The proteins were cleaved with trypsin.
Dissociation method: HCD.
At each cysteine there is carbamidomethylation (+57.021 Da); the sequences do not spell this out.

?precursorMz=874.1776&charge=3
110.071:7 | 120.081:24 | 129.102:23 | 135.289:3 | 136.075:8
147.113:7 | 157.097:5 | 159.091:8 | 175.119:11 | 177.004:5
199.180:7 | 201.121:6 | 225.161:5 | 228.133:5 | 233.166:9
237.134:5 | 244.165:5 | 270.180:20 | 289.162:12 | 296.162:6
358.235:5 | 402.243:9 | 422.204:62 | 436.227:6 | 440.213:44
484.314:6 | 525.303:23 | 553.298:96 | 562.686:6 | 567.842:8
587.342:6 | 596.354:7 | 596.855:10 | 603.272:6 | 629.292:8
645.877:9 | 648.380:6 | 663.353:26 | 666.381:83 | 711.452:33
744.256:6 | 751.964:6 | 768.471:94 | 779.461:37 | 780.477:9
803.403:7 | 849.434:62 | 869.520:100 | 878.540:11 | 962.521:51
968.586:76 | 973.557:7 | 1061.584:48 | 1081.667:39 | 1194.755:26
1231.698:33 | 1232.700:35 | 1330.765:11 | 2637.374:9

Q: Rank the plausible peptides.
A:
1) GVIFYLRDKVVVGIVLWNIFNR, firm, 99%

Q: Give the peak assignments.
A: 849.434 y6, 962.521 y7, 1061.584 y8, 1232.700 y20++, 1231.698 y10, 663.353 y5, 120.081 immonium F, 129.102 a2, 270.180 b3, 289.162 y2, 175.119 y1, 1330.765 y11, 780.477 b14++, 645.877 b11++, 136.075 immonium Y, 159.091 immonium W, 596.354 b10++, 587.342 b10-H2O++, 436.227 y3, 157.097 b2

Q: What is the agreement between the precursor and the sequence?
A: The calculated value is m/z 874.1757, and the resulting error is +2.1 ppm.

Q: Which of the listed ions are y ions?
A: y1, y2, y3, y5, y6, y7, y8, y10, y11 and y20.

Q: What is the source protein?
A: Apoptosis-inducing factor 1, mitochondrial (AIFM1, O95831), residues 563 to 584.